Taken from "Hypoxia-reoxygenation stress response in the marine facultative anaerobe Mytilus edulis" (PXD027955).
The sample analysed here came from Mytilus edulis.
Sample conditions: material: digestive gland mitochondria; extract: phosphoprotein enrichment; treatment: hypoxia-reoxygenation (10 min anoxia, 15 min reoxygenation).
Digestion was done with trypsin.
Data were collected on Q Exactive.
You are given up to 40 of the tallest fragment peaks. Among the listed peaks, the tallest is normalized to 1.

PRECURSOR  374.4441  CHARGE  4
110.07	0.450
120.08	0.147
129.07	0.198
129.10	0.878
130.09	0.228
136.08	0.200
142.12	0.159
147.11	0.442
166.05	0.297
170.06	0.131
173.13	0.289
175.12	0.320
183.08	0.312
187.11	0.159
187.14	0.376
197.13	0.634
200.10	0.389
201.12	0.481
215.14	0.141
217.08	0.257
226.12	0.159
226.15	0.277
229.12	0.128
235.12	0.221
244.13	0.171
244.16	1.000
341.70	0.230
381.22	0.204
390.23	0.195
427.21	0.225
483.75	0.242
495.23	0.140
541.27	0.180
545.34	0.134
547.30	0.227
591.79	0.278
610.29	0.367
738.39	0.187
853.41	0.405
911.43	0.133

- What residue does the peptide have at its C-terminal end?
  K, that is, lysine.

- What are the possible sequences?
  AQLTDIDKNDHPK
Reliability: very strong, 99%

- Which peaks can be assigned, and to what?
  147.11	y1
244.16	y2
381.22	y3
610.29	y5
738.39	y6
853.41	y7
427.21	y7²⁺
483.75	y8²⁺
541.27	y9²⁺
591.79	y10²⁺
200.10	b2
129.10	y1-H2O
130.09	y1-NH3
226.15	y2-H2O
183.08	b2-NH3
187.14	int. LT-CO
197.13	int. LT-H2O
201.12	int. DI-CO
215.14	int. LT
217.08	int. TD
229.12	int. DI
235.12	int. HP
244.13	int. DK
495.23	int. KNDH
110.07	imm(H)

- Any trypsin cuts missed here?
  The number of missed sites is 1: after K8.

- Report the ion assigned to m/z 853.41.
  m/z 853.41 = y7; the last 7 residues (DKNDHPK), charge 1+.

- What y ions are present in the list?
  y1, y2, y3, y5, y6, y7, y8, y9 and y10.

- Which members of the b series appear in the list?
  b2.